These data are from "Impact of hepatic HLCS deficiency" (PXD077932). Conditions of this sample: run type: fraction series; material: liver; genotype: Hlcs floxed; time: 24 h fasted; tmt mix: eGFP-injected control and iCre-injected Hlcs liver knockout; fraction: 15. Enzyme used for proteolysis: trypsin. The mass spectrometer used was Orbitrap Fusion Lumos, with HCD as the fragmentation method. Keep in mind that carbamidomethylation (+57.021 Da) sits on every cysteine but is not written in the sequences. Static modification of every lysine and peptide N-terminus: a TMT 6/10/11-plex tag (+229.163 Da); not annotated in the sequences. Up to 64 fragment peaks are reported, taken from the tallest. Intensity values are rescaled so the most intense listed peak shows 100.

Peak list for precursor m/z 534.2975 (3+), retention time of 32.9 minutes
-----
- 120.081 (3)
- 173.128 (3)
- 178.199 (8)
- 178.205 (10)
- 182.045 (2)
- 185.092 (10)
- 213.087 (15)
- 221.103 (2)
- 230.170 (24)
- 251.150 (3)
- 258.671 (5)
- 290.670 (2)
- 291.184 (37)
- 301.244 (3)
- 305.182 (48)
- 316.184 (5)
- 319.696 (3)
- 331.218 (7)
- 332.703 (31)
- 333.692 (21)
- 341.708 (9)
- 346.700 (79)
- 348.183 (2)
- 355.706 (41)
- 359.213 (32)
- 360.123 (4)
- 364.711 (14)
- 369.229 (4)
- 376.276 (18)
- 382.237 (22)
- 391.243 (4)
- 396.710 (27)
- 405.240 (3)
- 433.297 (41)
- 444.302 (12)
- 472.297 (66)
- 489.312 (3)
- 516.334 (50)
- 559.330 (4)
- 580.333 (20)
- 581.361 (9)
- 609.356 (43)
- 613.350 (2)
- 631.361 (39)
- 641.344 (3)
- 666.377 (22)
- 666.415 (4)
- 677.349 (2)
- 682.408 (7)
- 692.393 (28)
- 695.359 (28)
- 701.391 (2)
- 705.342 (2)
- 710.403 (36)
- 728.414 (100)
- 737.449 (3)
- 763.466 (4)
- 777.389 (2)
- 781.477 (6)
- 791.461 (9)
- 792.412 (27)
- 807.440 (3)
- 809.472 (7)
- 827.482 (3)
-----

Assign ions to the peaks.
728.41 y5-CH4SO | 346.70 b4-H2O^2 | 472.30 b2 | 516.33 y3-CH4SO | 305.18 b3^2 | 609.36 b3 | 355.71 b4^2 | 433.30 y2 | 631.36 y4-CH4SO | 710.40 b4 | 359.21 b1 | 695.36 y4 | 692.39 b4-H2O | 396.71 y5^2 | 792.41 y5 | 230.17 tag ion | 580.33 y3 | 376.28 y1 | 213.09 PD internal | 364.71 y5-CH4SO^2 | 444.30 a2 | 185.09 PD-CO internal | 581.36 a3 | 791.46 b5-H2O | 809.47 b5 | 682.41 a4 | 331.22 a1 | 781.48 a5 | 316.18 y4-CH4SO^2 | 258.67 y3-CH4SO^2 | 360.12 PDM[+15.9949] internal | 827.48 y6-CH4SO | 405.24 b5^2 | 251.15 IH internal | 290.67 y3^2 | 677.35 y4-H2O | 348.18 y4^2

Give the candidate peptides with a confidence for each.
{"EIHTVPDM[+15.9949]GK": "high, 99%"}

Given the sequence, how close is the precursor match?
Theoretical m/z 534.2972; mass error +0.7 ppm.

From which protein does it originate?
Serine/threonine-protein phosphatase 2A activator (Ptpa, P58389), residues 29 to 38.

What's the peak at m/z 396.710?
The ion observed at m/z 396.710 is y5^2. It represents the last 5 residues (PDMGK), charge 2+.

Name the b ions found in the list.
b1, b2, b3, b4 and b5.